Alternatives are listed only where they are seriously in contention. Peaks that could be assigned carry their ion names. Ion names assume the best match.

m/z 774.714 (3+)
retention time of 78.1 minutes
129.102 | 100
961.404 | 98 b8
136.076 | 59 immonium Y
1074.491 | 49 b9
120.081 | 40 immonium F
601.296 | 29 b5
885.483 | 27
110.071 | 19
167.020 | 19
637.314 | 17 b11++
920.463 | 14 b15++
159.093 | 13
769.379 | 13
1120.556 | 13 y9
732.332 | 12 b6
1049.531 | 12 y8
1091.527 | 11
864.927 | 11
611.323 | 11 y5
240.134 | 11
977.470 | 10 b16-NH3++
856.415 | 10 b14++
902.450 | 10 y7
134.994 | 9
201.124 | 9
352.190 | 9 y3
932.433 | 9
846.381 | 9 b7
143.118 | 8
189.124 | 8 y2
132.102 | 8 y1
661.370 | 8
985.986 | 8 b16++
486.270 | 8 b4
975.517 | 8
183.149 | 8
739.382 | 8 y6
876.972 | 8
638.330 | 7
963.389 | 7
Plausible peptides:
1. RSEIDMNDIKAFYQKMYGI | firm
Calculated monoisotopic mass: 2321.1184 Da
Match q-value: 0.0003
Source protein: Annexin A1 (ANXA1, P04083)
Organism: Homo sapiens
Neutral mass: 2321.120 Da

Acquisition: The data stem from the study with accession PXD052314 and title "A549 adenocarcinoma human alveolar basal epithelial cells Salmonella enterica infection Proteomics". Species listed for the study: Escherichia coli and Homo sapiens. Experimental condition: strain: A549; material: cells. The workflow contained no protease digestion step. How were the spectra acquired? On Orbitrap Exploris 480, using HCD.